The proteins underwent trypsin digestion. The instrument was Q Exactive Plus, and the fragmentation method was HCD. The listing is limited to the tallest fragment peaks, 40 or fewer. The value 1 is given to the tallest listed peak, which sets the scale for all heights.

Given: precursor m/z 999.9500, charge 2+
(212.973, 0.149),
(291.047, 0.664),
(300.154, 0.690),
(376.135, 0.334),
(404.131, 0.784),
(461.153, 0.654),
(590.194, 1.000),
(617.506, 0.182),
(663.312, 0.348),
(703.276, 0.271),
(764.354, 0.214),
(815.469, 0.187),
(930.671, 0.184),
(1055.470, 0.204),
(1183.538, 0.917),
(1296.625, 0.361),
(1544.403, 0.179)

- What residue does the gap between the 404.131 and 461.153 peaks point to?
  The two peaks differ by 57.022; this matches glycine (G), residue mass 57.021.

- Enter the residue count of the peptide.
  Length: 17 residues.

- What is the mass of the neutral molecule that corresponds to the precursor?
  From (m/z − 1.00728) × 2 we get 1997.885 Da.

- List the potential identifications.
  C[Pyro-carbamidomethyl]M[Oxidation]LGEILGAYQTPDFER (prob. 0.90)

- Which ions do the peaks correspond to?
    663.312 y5
  764.354 y6
  1055.470 y8
  1183.538 y10
  1296.625 y11
  291.047 b2
  404.131 b3
  461.153 b4
  590.194 b5
  703.276 b6
  376.135 a3
  300.154 int LGE

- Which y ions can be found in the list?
  y5, y6, y8, y10 and y11.

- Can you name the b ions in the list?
  b2, b3, b4, b5 and b6.

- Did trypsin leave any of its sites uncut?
  Missed cleavages: none.

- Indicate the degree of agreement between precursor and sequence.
  Error in ppm: -0.4 (calculated m/z 999.9504).